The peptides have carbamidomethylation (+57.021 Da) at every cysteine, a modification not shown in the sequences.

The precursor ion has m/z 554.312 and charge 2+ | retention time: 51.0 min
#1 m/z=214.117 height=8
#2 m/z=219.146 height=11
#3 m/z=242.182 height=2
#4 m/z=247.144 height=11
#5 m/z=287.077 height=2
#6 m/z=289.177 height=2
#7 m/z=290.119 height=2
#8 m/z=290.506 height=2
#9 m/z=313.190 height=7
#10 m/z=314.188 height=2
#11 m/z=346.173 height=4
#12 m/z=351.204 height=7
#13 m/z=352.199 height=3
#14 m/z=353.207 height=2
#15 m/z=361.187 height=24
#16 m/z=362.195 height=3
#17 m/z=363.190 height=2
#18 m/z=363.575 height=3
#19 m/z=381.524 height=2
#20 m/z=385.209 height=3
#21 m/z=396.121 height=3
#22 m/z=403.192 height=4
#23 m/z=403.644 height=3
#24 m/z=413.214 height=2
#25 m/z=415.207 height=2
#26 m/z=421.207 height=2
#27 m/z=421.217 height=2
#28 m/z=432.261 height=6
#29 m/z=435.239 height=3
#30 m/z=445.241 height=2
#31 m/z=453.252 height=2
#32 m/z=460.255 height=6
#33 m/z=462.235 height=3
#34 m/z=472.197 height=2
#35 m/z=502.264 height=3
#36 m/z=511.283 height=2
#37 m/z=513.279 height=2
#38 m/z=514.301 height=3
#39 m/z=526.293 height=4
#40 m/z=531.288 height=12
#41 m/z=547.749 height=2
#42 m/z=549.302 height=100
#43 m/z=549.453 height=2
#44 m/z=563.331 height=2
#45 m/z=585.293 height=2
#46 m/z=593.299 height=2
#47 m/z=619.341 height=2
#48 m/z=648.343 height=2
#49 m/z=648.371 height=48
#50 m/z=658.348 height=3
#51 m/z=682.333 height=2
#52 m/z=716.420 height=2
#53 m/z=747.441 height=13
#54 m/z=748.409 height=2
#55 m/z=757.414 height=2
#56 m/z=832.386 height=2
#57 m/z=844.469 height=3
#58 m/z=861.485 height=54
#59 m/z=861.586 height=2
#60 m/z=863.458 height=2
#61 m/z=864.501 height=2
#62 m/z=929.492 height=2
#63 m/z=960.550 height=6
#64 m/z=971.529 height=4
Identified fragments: y3 +FGK at 351.204, y5 +PT at 549.302, y6 +V at 648.371, y7 +V at 747.441, y8 +N at 861.485, y9 +V at 960.550, b2 +FV at 247.144, b3 +N at 361.187, b4 +V at 460.255, y5-H2O at 531.288, a2 at 219.146, a4 at 432.261, VN internal at 214.117, PTF internal at 346.173, VPTF internal at 445.241
Proposed sequence: FVNVVPTFGK (confidence 0.99)
Modified residues: none | Formula: C54H82N12O13 | Monoisotopic mass: 1106.6124 Da | Intensity explained: 72% | Backbone bonds with an ion: 6 of 9 | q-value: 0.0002 | Protein match: Ubiquitin-like FUBI-ribosomal protein eS30 fusion protein (FAU, P62861) | Observed mass: 1106.609 Da

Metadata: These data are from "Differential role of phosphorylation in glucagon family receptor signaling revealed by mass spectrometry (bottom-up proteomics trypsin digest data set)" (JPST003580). The sample was sourced from Homo sapiens. The sample: strain: FreeStyle 293-F; material: cells; treatment: biotinylated GCGR agonist; dose: 1 µM; time: 10 min. Proteins were subjected to digestion with trypsin.